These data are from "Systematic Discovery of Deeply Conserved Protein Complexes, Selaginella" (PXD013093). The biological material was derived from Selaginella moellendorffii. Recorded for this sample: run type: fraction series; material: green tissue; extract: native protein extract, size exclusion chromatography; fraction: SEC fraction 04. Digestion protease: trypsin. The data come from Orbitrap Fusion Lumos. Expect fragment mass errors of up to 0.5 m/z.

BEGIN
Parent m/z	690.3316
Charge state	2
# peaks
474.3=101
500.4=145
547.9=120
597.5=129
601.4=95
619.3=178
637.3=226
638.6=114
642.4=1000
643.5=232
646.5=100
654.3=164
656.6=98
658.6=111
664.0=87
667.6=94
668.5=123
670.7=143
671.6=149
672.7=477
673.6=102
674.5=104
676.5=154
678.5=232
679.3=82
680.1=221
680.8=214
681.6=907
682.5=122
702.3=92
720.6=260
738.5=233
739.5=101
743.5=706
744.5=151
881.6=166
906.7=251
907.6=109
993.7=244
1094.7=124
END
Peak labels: {"474.3": "b_5 or y_4", "547.9": "y_10++", "597.5": "y_11++", "637.3": "b_6", "642.4": "y_6", "643.5": "y_6 13C", "681.6": "parent-H2O++", "720.6": "b_7-H2O", "738.5": "b_7", "739.5": "b_7 13C", "743.5": "y_7", "744.5": "y_7 13C", "906.7": "y_8 or b_9", "993.7": "y_9", "1094.7": "y_10"}
Proposed sequence: GEVTSYTPAGNQR - confident
Molecular formula: C57H90N18O22
Calculated monoisotopic mass: 1378.6477 Da
Precursor mass error: +0.7 ppm
Residues the ladder does not order: G1-E2, S5-Y6, P8-R13